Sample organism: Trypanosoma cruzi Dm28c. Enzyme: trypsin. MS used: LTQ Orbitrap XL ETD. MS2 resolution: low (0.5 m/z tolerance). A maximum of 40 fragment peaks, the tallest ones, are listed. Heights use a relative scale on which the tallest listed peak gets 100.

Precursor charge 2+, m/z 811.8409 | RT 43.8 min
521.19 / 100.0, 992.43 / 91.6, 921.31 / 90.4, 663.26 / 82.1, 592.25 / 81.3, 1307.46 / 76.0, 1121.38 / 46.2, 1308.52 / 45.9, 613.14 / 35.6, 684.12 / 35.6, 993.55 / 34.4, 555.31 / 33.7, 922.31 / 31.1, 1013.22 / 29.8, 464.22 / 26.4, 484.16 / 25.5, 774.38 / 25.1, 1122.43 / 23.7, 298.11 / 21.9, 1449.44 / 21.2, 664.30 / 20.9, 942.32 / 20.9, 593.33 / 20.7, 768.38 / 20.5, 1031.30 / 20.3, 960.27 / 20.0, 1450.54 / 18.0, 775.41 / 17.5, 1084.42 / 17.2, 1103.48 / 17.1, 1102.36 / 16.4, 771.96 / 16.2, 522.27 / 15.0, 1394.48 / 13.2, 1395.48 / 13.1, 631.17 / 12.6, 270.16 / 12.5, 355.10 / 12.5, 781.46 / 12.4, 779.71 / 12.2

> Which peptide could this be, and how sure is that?
[Acetyl]-WSGEEAEEAAGGTMR
Certainty: high, 90%

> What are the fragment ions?
b2-H2O = 298.11, b3-H2O = 355.10, y4 = 464.22, b4-H2O = 484.16, y5 = 521.19, y5 M+1 = 522.27, y6 = 592.25, y6 M+1 = 593.33, b5-H2O = 613.14, b5 = 631.17, y7 = 663.26, y7 M+1 = 664.30, b6-H2O = 684.12, y8-H2O = 774.38, y9 = 921.31, y9 M+1 = 922.31, b8-H2O = 942.32, b8 = 960.27, y10 = 992.43, y10 M+1 = 993.55, b9 = 1031.30, b10-H2O = 1084.42, b10 = 1102.36, y11-H2O = 1103.48, y11 = 1121.38, y11 M+1 = 1122.43, y13 = 1307.46, y13 M+1 = 1308.52, y14 = 1394.48, y14 M+1 = 1395.48

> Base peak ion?
The ion y5 accounts for m/z 521.19: the last 5 residues (GGTMR), charge 1+.

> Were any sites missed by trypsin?
There are none.

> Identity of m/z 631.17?
m/z 631.17: b5, the first 5 residues (WSGEE), charge 1+.

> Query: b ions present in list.
b5, b8, b9 and b10.